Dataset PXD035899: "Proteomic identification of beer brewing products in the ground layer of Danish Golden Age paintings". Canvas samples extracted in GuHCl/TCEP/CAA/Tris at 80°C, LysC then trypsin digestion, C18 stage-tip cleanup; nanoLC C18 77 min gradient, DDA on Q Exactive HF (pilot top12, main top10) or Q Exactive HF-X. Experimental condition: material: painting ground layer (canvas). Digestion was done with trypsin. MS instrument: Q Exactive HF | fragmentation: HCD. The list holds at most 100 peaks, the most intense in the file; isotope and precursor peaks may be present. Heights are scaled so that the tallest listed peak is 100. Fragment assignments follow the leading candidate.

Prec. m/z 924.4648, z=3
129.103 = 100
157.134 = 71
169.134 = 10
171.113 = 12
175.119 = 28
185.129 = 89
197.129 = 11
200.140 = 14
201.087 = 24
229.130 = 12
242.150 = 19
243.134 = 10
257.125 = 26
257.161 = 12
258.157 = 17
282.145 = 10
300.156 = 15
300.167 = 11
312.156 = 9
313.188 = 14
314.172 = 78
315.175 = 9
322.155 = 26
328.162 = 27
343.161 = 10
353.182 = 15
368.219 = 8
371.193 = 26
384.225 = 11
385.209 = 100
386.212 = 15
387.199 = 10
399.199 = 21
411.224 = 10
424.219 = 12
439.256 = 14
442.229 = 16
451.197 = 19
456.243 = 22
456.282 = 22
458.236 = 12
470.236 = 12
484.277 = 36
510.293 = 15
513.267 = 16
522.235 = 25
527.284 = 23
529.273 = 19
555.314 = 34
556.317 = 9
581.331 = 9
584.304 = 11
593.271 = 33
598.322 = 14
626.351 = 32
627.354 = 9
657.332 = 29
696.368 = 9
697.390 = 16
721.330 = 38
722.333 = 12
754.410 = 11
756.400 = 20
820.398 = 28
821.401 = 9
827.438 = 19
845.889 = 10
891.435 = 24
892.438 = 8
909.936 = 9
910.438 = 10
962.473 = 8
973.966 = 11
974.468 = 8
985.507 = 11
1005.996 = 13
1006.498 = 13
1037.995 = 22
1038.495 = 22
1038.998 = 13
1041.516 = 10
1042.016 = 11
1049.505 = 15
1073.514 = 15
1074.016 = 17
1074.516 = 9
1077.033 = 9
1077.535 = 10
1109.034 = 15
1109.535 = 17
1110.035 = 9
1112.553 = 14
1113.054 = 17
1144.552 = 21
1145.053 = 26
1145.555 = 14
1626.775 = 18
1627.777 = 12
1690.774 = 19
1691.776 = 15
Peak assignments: 175.12 (y1), 322.16 (y2), 451.20 (y3), 522.24 (y4), 593.27 (y5), 721.33 (y6), 820.40 (y7), 891.44 (y8), 962.47 (y9), 1049.51 (y10), 1690.77 (y16), 845.89 (y16^2+), 909.94 (y17^2+), 973.97 (y19^2+), 1038.00 (y21^2+), 1073.51 (y22^2+), 1109.03 (y23^2+), 1144.55 (y24^2+), 185.13 (b2), 314.17 (b3), 385.21 (b4), 484.28 (b5), 555.31 (b6), 626.35 (b7), 697.39 (b8), 754.41 (b9), 258.16 (y2-CH4SO), 387.20 (y3-CH4SO), 458.24 (y4-CH4SO), 529.27 (y5-CH4SO), 657.33 (y6-CH4SO), 756.40 (y7-CH4SO), 827.44 (y8-CH4SO), 985.51 (y10-CH4SO), 1626.78 (y16-CH4SO), 1006.00 (y21-CH4SO^2+), 1041.52 (y22-CH4SO^2+), 1077.03 (y23-CH4SO^2+), 1112.55 (y24-CH4SO^2+), 157.13 (a2), 456.28 (a5), 169.13 (PV-CO internal), 171.11 (AV internal), 197.13 (PV internal), 200.14 (AK internal), 201.09 (EA internal), 242.15 (AVA internal), 243.13 (LE internal), 257.13 (AGAG internal), 257.16 (GAK internal), 282.15 (EAV-H2O internal), 300.16 (EAV internal), 312.16 (PVD internal), 313.19 (AVAA internal), 343.16 (VDQ internal), 371.19 (EAVA internal), 315.18 (b3 M+1), 386.21 (b4 M+1), 556.32 (b6 M+1), 627.35 (b7 M+1), 722.33 (y6 M+1), 821.40 (y7 M+1), 892.44 (y8 M+1), 910.44 (y17^2+ M+1), 974.47 (y19^2+ M+1), 1006.50 (y21-CH4SO^2+ M+1), 1038.50 (y21^2+ M+1), 1039.00 (y21^2+ M+2), 1042.02 (y22-CH4SO^2+ M+1), 1074.02 (y22^2+ M+1), 1074.52 (y22^2+ M+2), 1077.54 (y23-CH4SO^2+ M+1), 1109.54 (y23^2+ M+1), 1110.04 (y23^2+ M+2), 1113.05 (y24-CH4SO^2+ M+1), 1145.05 (y24^2+ M+1), 1145.56 (y24^2+ M+2), 1627.78 (y16-CH4SO M+1), 1691.78 (y16 M+1)
Best hit: ALEAVAAAGAGAKPVDQSDSAAVQAAEM(+15.99)R
Confidence: 99%
Alternatives: none found
Modified residues: oxidation on M28
Chemical formula: C114H191N35O43S
Mass error: +6.1 ppm
Backbone bonds with an ion: 21 of 28
Observed mass: 2770.373 Da
Order not fixed by the main ion series: A1-L2, G11-A12, P14-D19